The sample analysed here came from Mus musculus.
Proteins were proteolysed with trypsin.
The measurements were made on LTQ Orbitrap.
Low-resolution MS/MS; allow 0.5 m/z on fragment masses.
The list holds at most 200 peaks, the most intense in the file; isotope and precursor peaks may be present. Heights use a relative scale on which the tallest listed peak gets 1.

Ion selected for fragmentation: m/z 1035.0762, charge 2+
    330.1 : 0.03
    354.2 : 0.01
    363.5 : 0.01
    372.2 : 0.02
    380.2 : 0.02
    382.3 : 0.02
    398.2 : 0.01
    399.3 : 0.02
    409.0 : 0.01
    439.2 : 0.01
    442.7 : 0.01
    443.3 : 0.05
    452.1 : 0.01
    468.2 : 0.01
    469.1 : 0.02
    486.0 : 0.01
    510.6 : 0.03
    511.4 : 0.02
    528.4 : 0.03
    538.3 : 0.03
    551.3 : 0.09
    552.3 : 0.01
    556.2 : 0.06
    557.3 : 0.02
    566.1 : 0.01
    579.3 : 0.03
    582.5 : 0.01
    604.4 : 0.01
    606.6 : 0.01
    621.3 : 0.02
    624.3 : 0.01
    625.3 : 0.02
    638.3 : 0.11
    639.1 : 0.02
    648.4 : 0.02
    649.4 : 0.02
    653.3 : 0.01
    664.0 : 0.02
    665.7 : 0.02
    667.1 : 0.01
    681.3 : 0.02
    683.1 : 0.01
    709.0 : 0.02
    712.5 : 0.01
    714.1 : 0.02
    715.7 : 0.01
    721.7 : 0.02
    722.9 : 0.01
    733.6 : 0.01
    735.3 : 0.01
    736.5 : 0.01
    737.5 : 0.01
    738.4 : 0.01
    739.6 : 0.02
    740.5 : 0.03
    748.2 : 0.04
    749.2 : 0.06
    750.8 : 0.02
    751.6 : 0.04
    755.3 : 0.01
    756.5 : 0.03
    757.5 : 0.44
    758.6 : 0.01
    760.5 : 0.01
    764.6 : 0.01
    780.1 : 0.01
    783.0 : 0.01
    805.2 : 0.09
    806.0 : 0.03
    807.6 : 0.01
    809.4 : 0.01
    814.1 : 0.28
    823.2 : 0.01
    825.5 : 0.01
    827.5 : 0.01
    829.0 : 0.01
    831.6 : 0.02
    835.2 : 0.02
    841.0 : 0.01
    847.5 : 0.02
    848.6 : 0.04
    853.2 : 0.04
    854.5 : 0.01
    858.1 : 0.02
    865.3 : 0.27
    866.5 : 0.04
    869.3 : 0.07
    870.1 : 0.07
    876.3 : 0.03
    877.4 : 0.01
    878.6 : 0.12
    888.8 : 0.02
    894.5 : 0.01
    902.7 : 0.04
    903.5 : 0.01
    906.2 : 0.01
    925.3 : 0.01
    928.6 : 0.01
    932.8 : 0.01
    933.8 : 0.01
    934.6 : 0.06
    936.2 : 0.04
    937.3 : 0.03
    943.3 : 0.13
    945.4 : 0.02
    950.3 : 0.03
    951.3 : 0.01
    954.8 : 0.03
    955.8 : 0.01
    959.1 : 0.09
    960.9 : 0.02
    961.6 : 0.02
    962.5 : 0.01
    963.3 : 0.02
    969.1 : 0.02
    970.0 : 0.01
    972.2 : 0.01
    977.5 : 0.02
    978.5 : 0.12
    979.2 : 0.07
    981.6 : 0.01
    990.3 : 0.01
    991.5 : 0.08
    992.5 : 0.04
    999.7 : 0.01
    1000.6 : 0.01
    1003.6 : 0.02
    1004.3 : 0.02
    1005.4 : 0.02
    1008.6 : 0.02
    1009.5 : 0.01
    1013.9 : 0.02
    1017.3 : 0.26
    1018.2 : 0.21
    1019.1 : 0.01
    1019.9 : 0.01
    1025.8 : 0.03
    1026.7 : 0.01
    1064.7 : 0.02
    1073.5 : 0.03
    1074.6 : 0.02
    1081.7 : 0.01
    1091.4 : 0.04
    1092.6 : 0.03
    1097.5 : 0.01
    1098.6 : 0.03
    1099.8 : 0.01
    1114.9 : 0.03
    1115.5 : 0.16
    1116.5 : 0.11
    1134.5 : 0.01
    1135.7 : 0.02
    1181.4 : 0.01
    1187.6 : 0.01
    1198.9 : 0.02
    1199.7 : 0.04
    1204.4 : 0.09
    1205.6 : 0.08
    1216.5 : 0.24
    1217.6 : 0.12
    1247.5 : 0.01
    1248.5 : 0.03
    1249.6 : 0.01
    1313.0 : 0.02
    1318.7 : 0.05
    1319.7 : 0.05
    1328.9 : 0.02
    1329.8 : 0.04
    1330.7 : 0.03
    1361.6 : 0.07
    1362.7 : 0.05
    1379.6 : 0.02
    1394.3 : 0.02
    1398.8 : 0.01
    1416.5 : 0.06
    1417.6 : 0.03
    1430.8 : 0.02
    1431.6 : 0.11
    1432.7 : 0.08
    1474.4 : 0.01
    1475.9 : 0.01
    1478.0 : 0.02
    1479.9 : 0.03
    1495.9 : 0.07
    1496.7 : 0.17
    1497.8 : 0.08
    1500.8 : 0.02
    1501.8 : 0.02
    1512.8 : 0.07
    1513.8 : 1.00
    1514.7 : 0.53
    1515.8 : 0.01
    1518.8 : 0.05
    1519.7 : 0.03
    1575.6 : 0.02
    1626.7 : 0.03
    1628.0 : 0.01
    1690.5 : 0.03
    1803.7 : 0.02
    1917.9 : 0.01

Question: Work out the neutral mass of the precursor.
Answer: Evaluating 2 × (m/z − 1.00728) gives 2068.138 Da.

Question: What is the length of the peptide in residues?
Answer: The peptide has 19 residues.

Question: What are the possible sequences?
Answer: LAEELPSLTHLNLSGNNLK(+6.02), probability 99%

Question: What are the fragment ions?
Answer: y14 = 1513.8, y14 isotope = 1514.7, y14++ = 757.5, y15++ = 814.1, y8 = 865.3, y11 = 1216.5, y14-NH3 = 1496.7, y10 = 1115.5, y17++ = 943.3, y16++ = 878.6, y11 isotope = 1217.6, y9 = 978.5, y10 isotope = 1116.5, y6 = 638.3, b13 = 1431.6, b11 = 1204.4, b18++ = 959.1, y5 = 551.3, b13 isotope = 1432.7, b11 isotope = 1205.6, y14-NH3 isotope = 1497.8, y14-H2O = 1495.9, b5 = 556.2, b4 = 443.3, b12 = 1318.7, b12 isotope = 1319.7, b14 = 1518.8, b10 = 1091.4, b8 = 853.2, y12 = 1329.8, b10-H2O = 1073.5, b14 isotope = 1519.7, y10-NH3 = 1098.6, b10 isotope = 1092.6, y15 = 1626.7, b5-H2O = 538.3, y12 isotope = 1330.7, y13++ = 709.0, a6 = 625.3, b14-H2O = 1500.8, y8-H2O = 847.5, b10-H2O isotope = 1074.6, y6 isotope = 639.1, b5 isotope = 557.3, b14-H2O isotope = 1501.8, y10-NH3 isotope = 1099.8, y5 isotope = 552.3

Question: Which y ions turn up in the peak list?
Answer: y5, y6, y8, y9, y10, y11, y12, y13, y14, y15, y16 and y17.

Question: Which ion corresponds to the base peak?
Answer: The signal at m/z 1513.8 corresponds to y14, namely the last 14 residues (PSLTHLNLSGNNLK), charge 1+.

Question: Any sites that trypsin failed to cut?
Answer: None present.

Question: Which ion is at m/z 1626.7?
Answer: m/z 1626.7 is labelled y15, which refers to the last 15 residues (LPSLTHLNLSGNNLK), charge 1+.